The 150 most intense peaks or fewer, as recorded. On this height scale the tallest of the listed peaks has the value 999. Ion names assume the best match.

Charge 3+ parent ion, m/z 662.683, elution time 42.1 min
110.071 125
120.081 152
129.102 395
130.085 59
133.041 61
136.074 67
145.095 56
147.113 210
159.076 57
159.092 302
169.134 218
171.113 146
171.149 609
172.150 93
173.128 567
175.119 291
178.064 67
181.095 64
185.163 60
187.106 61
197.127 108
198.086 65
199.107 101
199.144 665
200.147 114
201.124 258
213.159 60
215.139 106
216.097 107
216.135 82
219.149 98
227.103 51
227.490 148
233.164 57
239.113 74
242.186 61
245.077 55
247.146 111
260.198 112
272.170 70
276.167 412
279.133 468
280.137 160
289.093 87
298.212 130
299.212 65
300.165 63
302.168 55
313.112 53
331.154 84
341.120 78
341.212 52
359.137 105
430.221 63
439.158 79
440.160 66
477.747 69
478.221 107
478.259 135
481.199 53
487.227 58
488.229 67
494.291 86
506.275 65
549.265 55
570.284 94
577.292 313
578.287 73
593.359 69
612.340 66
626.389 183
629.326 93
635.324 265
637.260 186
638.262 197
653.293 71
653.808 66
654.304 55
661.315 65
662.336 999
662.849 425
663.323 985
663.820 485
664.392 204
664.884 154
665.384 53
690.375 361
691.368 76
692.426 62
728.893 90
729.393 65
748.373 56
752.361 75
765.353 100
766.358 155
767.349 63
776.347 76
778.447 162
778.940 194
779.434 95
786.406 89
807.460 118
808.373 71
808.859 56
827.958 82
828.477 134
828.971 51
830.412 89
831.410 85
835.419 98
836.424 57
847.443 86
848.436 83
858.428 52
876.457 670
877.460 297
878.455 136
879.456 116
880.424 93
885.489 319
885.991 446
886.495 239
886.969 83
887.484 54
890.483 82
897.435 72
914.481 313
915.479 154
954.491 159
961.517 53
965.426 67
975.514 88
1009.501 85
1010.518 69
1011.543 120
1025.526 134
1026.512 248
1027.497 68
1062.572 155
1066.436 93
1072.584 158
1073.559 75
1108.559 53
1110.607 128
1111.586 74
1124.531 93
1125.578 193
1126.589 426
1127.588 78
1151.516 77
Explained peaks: 159.092 is imm. W, 175.119 is y1, 242.186 is b2, 276.167 is y2, 430.221 is y7-NH3^2, 478.221 is y4, 506.275 is b9^2, 577.292 is y5, 626.389 is b6, 690.375 is y6, 786.406 is b7, 847.443 is b15-NH3^2, 876.457 is y7, 877.460 is y7 M+1, 897.435 is b8-NH3, 914.481 is b8, 915.479 is b8 M+1, 975.514 is y8, 1011.543 is b9, 1072.584 is y9, 1110.607 is b10
Proposed peptides:
  KIVEGVC(cam)QPVWLVSDTR [almost certain, 99%]
Calculated mass: 1985.0404 Da; Matched intensity: 19%; Backbone bonds with an ion: 11 of 16; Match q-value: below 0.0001; Taxon: Bos taurus; Neutral mass: 1985.027 Da

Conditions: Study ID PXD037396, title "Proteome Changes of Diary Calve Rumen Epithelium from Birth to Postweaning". Organism(s): Bos taurus. The study follows how the rumen epithelium of dairy calves changes in protein make-up from birth to after weaning. Male Holstein calves were sampled at day 0, 30, 60 and 90 of age, five per age. Their rumen epithelium was profiled by label-free shotgun proteomics. Conditions of this sample: strain: Holstein; material: rumen epithelium. The digesting enzyme was trypsin. The fragmentation method was HCD, and the measurements were made on Q Exactive HF.